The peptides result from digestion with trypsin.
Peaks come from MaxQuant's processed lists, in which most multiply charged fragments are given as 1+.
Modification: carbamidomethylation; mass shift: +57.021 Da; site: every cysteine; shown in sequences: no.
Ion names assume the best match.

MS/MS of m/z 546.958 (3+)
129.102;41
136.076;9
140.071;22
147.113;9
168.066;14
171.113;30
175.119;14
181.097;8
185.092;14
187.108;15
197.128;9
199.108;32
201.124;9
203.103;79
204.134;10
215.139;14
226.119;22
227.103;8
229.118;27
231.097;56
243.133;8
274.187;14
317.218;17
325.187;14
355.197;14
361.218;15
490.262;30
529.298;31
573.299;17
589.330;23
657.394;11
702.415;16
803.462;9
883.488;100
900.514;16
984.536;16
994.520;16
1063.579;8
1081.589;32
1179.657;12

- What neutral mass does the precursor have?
  Take the m/z, subtract 1.00728, multiply what remains by 3, and you get 1637.852 Da.

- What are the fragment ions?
  147.113  y1
204.134  y2
317.218  y3
529.298  y5
657.394  y6
883.488  y8
984.536  y9
1081.589  y10
231.097  b2
129.102  y1-H2O
187.108  y2-NH3
1063.579  y10-H2O
203.103  a2
171.113  internal-LG
181.097  internal-PT-H2O
197.128  internal-VP
199.108  internal-PT
201.124  internal-ID-CO
215.139  internal-EI-CO
227.103  internal-PE
229.118  internal-ID
243.133  internal-EI
355.197  internal-PEK

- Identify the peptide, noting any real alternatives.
  TEIDVPTPEKPDLGK [very high, 99%]

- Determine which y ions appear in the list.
  y1, y2, y3, y5, y6, y8, y9 and y10.

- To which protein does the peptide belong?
  Ribosomal RNA-processing protein 42 (LOC118273322, A0A9R0DAE0, Spodoptera frugiperda), residues 64 to 78; number of other genes with the same peptide: 1.